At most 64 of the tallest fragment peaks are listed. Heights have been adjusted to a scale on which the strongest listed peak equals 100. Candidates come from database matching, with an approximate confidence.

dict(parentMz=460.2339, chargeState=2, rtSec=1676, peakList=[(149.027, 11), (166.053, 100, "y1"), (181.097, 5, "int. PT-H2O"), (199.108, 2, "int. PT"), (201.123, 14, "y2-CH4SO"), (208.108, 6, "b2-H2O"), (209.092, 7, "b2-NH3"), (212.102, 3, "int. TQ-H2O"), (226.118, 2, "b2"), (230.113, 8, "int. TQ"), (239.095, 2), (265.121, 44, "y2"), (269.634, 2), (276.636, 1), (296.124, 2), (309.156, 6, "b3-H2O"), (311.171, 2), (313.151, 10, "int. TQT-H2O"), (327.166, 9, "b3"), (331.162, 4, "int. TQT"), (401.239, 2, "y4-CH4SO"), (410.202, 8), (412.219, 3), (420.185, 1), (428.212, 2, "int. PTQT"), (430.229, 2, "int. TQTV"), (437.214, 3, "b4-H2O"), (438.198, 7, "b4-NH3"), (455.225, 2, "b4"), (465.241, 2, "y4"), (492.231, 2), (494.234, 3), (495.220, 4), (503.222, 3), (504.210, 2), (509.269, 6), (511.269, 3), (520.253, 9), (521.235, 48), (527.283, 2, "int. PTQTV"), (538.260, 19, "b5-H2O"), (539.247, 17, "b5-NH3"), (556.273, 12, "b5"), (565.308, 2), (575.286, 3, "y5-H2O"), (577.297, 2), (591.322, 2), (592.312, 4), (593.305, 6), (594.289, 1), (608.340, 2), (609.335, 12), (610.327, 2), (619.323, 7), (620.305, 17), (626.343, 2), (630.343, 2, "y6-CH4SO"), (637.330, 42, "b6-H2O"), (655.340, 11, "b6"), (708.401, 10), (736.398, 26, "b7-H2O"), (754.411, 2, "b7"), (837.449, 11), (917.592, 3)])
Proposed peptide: QPTQTVVM(ox)
Assignment confidence: 99%
Other candidates: nothing close
Modifications: oxidation on M8; Calculated monoisotopic mass: 918.4481 Da; Mass error: +5.6 ppm; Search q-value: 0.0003; Measured neutral mass: 918.453 Da

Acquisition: The sample under study is from Homo sapiens. Experimental condition: strain: C1R.B*35:01; material: B-lymphoblastoid cells; genotype: transfected with HLA-B*35:01; treatment: uninfected; extract: HLA class I peptides immunopurified with W6/32 antibody; fraction: pool 1. Protease: none. The measurements were made on Q Exactive.